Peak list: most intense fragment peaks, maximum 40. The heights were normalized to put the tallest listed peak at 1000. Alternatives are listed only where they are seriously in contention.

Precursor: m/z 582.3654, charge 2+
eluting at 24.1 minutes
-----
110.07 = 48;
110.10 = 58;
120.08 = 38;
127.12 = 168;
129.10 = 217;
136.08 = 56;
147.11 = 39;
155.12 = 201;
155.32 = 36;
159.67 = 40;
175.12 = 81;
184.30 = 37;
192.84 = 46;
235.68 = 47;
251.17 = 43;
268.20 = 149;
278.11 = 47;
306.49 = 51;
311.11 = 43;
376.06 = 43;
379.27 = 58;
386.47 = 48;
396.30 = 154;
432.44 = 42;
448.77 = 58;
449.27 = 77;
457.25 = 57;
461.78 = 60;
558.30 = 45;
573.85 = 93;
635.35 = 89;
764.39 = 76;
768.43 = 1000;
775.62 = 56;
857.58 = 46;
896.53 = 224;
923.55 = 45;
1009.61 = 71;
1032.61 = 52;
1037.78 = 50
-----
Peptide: [+26.0157]-KLKPITPGQR (prob. 90%)
Mods: an acetaldehyde adduct on the N-terminus; Theoretical neutral mass: 1162.7186 Da; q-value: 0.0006; Protein's organism: Flavobacterium johnsoniae; Precursor neutral mass: 1162.716 Da; Stretches of unproven order: P4-I5, P7-Q9
Fragment matches: a1+ = 127.12, b1+ = 155.12, y1+ = 175.12, b2-NH3+ = 251.17, b2+ = 268.20, b3-NH3+ = 379.27, b3+ = 396.30, y8++ = 448.77, y4+ = 457.25, y5+ = 558.30, parent-NH3++ = 573.85, y7+ = 768.43, y8+ = 896.53, y9+ = 1009.61

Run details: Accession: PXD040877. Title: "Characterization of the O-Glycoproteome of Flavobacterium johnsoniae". The sample analysed here came from Flavobacterium johnsoniae UW101. Experimental condition: strain: UW101; extract: SDS-PAGE gel bands, trypsin digest. Protease used: trypsin. Mass spectrometer: Orbitrap Fusion Lumos.